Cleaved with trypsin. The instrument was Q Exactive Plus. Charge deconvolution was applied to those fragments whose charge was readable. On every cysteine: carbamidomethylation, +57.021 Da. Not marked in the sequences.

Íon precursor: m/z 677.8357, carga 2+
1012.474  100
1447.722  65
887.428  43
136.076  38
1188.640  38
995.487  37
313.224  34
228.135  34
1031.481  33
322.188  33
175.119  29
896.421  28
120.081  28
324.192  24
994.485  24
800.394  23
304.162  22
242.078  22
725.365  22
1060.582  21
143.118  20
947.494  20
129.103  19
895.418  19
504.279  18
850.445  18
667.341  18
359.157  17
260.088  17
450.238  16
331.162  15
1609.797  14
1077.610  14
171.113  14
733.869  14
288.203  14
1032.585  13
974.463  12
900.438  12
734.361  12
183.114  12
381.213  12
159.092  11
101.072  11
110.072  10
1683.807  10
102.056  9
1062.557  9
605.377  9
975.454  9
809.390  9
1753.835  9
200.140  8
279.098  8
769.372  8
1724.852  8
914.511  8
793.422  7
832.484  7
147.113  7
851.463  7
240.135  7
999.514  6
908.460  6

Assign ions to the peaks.
175.119 y1
288.203 y2
504.279 y4
667.341 y5
887.428 y7
974.463 y8
1031.481 y9
324.192 b3
381.213 b4
450.238 b5-H2O
183.114 a2
101.072 immonium Q
102.056 immonium E
136.076 immonium Y

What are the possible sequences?
#1 [-17.0265]-QVLGSYGYSEIR: near certain, 99%

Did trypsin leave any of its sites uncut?
None present.

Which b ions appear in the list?
b3 and b4.

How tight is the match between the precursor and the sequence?
The m/z should be 677.8355 in theory, so the error is +0.3 ppm.

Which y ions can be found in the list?
y1, y2, y4, y5, y7, y8 and y9.